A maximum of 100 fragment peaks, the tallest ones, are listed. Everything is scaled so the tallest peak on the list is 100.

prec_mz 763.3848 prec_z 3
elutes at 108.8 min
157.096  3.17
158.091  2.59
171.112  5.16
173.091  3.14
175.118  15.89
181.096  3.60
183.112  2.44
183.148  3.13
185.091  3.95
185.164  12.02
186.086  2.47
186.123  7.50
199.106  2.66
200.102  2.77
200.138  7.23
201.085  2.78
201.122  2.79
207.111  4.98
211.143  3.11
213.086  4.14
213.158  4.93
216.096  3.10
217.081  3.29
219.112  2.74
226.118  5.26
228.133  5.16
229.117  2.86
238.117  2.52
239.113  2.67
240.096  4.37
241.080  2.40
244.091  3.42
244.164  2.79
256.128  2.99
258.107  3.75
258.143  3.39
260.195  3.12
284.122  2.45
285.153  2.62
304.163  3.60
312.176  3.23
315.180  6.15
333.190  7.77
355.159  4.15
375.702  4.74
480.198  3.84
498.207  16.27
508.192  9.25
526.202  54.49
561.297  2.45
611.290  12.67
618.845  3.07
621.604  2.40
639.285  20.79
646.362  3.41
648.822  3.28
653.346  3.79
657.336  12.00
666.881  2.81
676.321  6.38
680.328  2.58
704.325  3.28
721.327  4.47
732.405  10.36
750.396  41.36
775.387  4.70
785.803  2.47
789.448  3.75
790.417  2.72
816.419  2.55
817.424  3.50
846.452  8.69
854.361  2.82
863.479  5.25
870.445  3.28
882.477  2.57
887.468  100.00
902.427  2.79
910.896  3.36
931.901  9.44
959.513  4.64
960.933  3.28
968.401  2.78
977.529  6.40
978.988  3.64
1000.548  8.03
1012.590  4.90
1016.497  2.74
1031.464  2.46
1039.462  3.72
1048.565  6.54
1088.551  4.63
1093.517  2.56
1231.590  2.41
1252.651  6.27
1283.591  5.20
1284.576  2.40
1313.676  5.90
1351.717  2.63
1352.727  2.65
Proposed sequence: GKFPDATGYVGFANLPNQVHR [probable, 90%]
Formula: C104H154N30O29
Bond coverage: 12 of 20
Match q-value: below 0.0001
Taxon: Sparus aurata
Order not shown by the fragments: G1-K2, P4-Y9, N17-V19
Interpreted peaks: 750.396 (y6) | 175.118 (y1) | 846.452 (y7-NH3) | 333.190 (b3) | 186.123 (b2) | 1048.565 (y9) | 977.529 (y8) | 1252.651 (y11) | 315.180 (b3-H2O) | 863.479 (y7) | 207.111 (b4-NH3++) | 375.702 (y6++) | 653.346 (y5) | 304.163 (internal VGF) | 312.176 (y2) | 1352.727 (y12 isotope) | 1351.717 (y12) | 158.091 (y1-NH3) | 1093.517 (b11) | 284.122 (internal PDA)

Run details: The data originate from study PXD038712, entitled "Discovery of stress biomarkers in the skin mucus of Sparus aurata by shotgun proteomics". The analysed material came from Sparus aurata. The sample: material: skin mucus; treatment: hypoxia. Cleavage enzyme: trypsin. MS instrument: Q Exactive.